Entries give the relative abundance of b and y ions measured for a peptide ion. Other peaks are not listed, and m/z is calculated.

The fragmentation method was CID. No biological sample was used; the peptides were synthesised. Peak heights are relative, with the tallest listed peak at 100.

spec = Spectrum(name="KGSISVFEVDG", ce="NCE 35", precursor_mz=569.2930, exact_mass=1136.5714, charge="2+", MZ=[191.066,290.135,386.240,419.177,424.729,473.272,474.263,531.777,572.340,665.314,719.409,752.346,848.451,947.520], intensity=[17,9,7,6,5,4,22,100,5,2,16,3,45,67], assignment=["y2","y3","b4","y4","b8(2+)","b5","b9(2+)","b10(2+)","b6","y6","b7","y7","b8","b9"])

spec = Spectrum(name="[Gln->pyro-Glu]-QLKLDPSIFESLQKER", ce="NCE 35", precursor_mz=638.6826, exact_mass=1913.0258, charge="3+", MZ=[280.661,304.162,337.203,353.218,380.719,432.257,439.753,445.241,466.302,513.287,518.775,560.315,575.317,581.329,618.833,621.324,667.359,673.399,678.382,724.873,760.431,765.414,781.415,845.462,870.464,878.498,889.474,902.004,1025.567,1036.542,1149.626,1154.609,1241.641], intensity=[2,6,2,3,12,13,2,5,21,1,24,24,5,45,5,3,100,14,1,38,32,13,61,5,9,34,23,1,6,22,2,4,2], assignment=["y4(2+)","y2","y5(2+)","b3","y6(2+)","y3","b8(2+)","y7(2+)","b4","b9(2+)","y8(2+)","y4","y9(2+)","b5","y10(2+)","b11(2+)","y11(2+)","y5","b6","y12(2+)","y6","b7","y13(2+)","y14(2+)","b15(2+)","b8","y7","y15(2+)","b9","y8","y9","b10","b11"])

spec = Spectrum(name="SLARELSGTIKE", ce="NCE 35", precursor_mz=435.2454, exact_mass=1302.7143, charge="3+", MZ=[148.060,201.123,274.158,276.155,317.674,335.698,374.216,379.214,389.239,407.725,458.248,490.287,516.788,547.309,552.306,557.304,578.838,608.848,634.341,670.388,757.420,1028.573], intensity=[2,15,1,1,4,12,1,7,4,2,1,3,3,11,100,3,5,1,11,5,2,2], assignment=["y1","b2","y5(2+)","y2","y6(2+)","b6(2+)","y7(2+)","b7(2+)","y3","b8(2+)","b9(2+)","y4","y9(2+)","y5","y10(2+)","b5","b11(2+)","y11(2+)","y6","b6","b7","b10"])